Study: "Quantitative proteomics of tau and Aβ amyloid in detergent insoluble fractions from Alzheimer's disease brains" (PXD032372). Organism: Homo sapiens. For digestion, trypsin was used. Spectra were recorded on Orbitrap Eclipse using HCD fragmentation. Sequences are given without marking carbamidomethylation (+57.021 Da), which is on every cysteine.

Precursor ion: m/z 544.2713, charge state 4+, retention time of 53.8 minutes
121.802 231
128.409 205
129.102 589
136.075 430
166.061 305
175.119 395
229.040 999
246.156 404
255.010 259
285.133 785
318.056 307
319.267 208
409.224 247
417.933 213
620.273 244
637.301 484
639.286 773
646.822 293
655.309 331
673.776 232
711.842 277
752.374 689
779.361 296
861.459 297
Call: FHPEQLITGKEDAANNYAR
Chance of being right: 90%
Alternative assignments: none found
Precursor error: +0.4 ppm
Intensity explained: 53%
Measured neutral mass: 2173.056 Da
Order not shown by the fragments: F1-H2, P3-Q5, T8-A14
Annotated peaks:
| m/z | ion |
|---|---|
| 136.075 | immonium Y |
| 175.119 | y1 |
| 246.156 | y2 |
| 285.133 | b2 |
| 409.224 | y3 |
| 620.273 | y5-NH3 |
| 637.301 | y5 |
| 639.286 | b5 |
| 655.309 | y12^2+ |
| 711.842 | y13^2+ |
| 752.374 | b6 |